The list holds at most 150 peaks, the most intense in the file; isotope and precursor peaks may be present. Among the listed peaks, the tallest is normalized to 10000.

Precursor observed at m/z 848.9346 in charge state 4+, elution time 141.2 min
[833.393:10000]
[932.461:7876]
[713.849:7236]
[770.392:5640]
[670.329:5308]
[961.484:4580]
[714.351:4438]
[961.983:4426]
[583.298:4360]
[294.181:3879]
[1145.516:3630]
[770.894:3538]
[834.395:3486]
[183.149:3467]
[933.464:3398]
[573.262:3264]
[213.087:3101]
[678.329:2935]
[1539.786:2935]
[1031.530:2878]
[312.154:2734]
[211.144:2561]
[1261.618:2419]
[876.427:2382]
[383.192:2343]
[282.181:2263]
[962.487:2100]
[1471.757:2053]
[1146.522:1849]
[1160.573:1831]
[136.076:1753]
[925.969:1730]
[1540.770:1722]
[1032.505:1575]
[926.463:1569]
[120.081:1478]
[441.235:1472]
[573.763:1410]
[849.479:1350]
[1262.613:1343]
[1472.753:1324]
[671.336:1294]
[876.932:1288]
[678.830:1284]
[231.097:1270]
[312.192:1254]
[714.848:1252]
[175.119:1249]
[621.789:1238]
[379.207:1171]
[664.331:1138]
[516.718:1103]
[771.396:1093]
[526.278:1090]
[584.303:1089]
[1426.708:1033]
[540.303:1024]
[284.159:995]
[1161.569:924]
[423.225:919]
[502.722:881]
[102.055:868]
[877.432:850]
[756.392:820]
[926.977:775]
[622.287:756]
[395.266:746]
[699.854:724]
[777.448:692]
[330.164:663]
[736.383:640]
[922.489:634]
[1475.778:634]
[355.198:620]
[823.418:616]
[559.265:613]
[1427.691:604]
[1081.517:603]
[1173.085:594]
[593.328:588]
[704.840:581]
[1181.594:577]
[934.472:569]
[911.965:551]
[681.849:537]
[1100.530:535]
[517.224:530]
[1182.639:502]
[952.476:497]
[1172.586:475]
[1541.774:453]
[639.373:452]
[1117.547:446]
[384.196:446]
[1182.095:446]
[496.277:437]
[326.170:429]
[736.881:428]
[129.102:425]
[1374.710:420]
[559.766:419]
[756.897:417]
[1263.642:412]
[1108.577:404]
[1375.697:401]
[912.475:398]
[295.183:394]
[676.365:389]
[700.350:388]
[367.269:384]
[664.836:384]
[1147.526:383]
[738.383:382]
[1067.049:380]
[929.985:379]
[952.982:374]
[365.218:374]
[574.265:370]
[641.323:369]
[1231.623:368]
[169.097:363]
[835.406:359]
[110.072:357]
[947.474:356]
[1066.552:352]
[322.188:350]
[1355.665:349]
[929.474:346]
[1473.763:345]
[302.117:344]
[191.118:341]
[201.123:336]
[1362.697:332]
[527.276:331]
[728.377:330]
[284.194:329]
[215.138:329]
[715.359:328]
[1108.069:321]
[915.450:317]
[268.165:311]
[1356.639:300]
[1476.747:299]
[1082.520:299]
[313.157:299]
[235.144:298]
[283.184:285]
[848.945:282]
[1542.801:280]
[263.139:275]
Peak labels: imm E 102.055 | imm H 110.072 | imm F 120.081 | imm Y 136.076 | internal AP 169.097 | y1 175.119 | internal LP-CO 183.149 | internal LP 211.144 | internal PD 213.087 | internal IT 215.138 | internal TE 231.097 | internal VY-CO 235.144 | internal VY 263.139 | internal VAP 268.165 | internal PLA 282.181 | internal PLA 13C 283.184 | internal PIT-H2O 294.181 | internal PIT-H2O 13C 295.183 | internal PDV 312.154 | internal PIT 312.192 | internal PDV 13C 313.157 | y2 322.188 | internal LPD 326.170 | internal TEV 330.164 | y3 379.207 | internal PDVA 383.192 | internal PDVA 13C 384.196 | internal LPLA 395.266 | internal PITE 441.235 | b9 2+ 516.718 | b9 2+ 13C 517.224 | y4 526.278 | internal PITEV 540.303 | b10 2+ 573.262 | b10 2+ 13C 573.763 | b10 2+ 13C2 574.265 | y5 583.298 | y5 13C 584.303 | internal PDVAPI 593.328 | b11 2+ 621.789 | b11 2+ 13C 622.287 | internal PITEVV 639.373 | b18 3+ 641.323 | y6 670.329 | y6 13C 671.336 | b12 2+ 678.329 | b12 2+ 13C 678.830 | b13-H2O 2+ 704.840 | b13 2+ 713.849 | b13 2+ 13C 714.351 | b13 2+ 13C2 714.848 | y13 2+ 736.383 | y13 2+ 13C 736.881 | b14 2+ 770.392 | b14 2+ 13C 770.894 | b14 2+ 13C2 771.396 | y7 833.393 | y7 13C 834.395 | b16 2+ 876.427 | b16 2+ 13C 876.932 | b16 2+ 13C2 877.432 | b17 2+ 925.969 | b17 2+ 13C 926.463 | y8 932.461 | y8 13C 933.464 | y8 13C2 934.472 | b18-H2O 2+ 952.476 | b18-H2O 2+ 13C 952.982 | b18 2+ 961.484 | b18 2+ 13C 961.983 | b18 2+ 13C2 962.487 | y9 1031.530 | b20 2+ 1066.552 | b20 2+ 13C 1067.049 | b10-CH4SO 1081.517 | b10-CH4SO 13C 1082.520 | b21-H2O 2+ 1108.069 | b21-H2O 2+ 13C 1108.577 | b10 1145.516 | b10 13C 1146.522 | b10 13C2 1147.526 | y10 1160.573 | y10 13C 1161.569 | b22-H2O 2+ 1172.586 | b22-H2O 2+ 13C 1173.085 | b22 2+ 1181.594 | b22 2+ 13C 1182.095 | y11 1261.618 | y11 13C 1262.613 | b12 1355.665 | b13-CH4SO 1362.697 | y12 1374.710 | y13 1471.757 | y13 13C 1472.753 | y13 13C2 1473.763 | b14-CH4SO 1475.778 | b14 1539.786 | y14 1542.801
Top hit: TM[+15.9949]TFHGHGFLPLALPDVAPITEVVYSGFGFR
Estimated confidence: firm, 99%
Calculated mass: 3391.7064 Da | Error: +0.9 ppm | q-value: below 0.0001

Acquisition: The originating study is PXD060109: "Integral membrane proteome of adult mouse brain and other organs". Biological source: Mus musculus. Membrane preparations extracted with 100 mM Na2CO3 pH 11, pellets solubilized in ComplexioLyte91, short SDS-PAGE, in-gel tryptic digestion; nanoLC C18 reversed-phase, LTQ Orbitrap XL (also Q Exactive HF-X), label-free quantification. Recorded for this sample: genotype: wild type; material: lung; extract: integral membrane fraction (carbonate-extracted); time: adult. The proteins had been digested by trypsin.